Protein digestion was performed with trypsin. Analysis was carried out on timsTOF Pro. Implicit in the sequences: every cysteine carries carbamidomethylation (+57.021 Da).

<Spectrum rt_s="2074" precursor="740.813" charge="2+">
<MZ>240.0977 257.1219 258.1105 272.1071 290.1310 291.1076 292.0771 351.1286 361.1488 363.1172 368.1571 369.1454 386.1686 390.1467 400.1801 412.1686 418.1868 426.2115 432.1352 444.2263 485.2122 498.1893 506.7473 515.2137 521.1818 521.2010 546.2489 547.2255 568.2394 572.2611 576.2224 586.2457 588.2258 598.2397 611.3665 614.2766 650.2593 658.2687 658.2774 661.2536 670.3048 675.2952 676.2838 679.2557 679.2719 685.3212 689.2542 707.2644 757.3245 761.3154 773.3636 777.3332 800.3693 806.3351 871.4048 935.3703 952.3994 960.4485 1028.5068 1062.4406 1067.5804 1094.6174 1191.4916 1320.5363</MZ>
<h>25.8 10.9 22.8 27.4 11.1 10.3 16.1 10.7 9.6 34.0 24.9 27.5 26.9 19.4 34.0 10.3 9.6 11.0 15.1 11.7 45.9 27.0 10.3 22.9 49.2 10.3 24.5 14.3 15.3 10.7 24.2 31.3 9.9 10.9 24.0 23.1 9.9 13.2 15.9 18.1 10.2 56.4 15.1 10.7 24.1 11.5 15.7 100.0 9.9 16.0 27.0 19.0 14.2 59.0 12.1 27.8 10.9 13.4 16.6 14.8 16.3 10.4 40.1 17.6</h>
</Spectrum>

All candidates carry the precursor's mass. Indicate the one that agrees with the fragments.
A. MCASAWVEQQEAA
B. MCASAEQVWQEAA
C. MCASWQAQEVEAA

A
For the b and y ions, the match counts are 13 for A, 8 for B and 5 for C.

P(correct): 0.99
Marked peaks:
- 290.1310: y3
- 418.1868: y4
- 546.2489: y5
- 675.2952: y6
- 960.4485: y8
- 292.0771: b2
- 363.1172: b3
- 521.1818: b5
- 707.2644: b6
- 806.3351: b7
- 935.3703: b8
- 1191.4916: b10
- 1320.5363: b11
- 400.1801: y4-H2O
- 658.2687: y6-NH3
- 757.3245: y7-NH3
- 432.1352: b4-H2O
- 689.2542: b6-H2O
- 679.2719: a6
- 240.0977: internal-EQ-H2O
- 257.1219: internal-QQ
- 258.1105: internal-EQ
- 368.1571: internal-EQQ-H2O
- 386.1686: internal-EQQ
- 390.1467: internal-CASA
- 444.2263: internal-SAWV